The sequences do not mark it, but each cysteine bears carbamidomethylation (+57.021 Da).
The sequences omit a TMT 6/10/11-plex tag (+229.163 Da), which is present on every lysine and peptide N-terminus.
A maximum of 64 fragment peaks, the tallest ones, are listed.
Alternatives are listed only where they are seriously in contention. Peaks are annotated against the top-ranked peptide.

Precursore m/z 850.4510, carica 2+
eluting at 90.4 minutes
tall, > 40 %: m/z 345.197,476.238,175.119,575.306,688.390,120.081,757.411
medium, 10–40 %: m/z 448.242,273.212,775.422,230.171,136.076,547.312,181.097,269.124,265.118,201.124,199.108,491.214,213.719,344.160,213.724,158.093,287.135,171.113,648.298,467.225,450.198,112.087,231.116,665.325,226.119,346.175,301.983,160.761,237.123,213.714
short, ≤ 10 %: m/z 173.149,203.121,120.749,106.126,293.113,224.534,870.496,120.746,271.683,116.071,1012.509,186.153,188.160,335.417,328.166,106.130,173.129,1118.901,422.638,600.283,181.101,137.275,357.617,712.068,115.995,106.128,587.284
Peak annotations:
ion	m/z
y1	175.119
y3	467.225
y5	665.325
y8	1012.509
b1	345.197
b2	476.238
b3	575.306
b4	688.390
b5	775.422
y1-NH3	158.093
y2-NH3	287.135
y3-NH3	450.198
y5-NH3	648.298
b5-H2O	757.411
b6-H2O	870.496
a2	448.242
a3	547.312
internal PT-CO	171.113
internal LS-CO	173.129
internal PT-H2O	181.097
internal PT	199.108
internal LS	201.124
internal MV-CO	203.121
internal MV	231.116
internal TY-CO	237.123
internal TY	265.118
internal YE	293.113
internal FPT-H2O	328.166
internal FPT	346.175
internal PTYE	491.214
imm R-NH3	112.087
imm F	120.081
imm Y	136.076
tag ion	230.171
Best hit: DMVLSIFPTYER
ID confidence: 0.99
Not ruled out: none in contention
Modified residues: only the fixed ones; Theoretical neutral mass: 1698.8854 Da; Precursor error: +1.2 ppm; Matched intensity: 74%; Protein: DNA replication licensing factor Mcm2 (Mcm2, P49735); Protein positions: 250-261; Observed mass: 1698.887 Da; Residues whose order the peaks leave open: I6-F7, P8-T9, Y10-E11

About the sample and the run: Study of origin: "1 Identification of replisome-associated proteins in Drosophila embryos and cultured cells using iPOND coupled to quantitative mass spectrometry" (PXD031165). organism=Drosophila melanogaster. The sample: material: whole embryos; time: 3-5 h after egg laying (post-MZT); extract: iPOND streptavidin pull-down of EdU-labelled nascent chromatin; multiplexed conditions: EdU pulse and thymidine chase replicates. The peptides result from digestion with trypsin. Precursors were fragmented using HCD.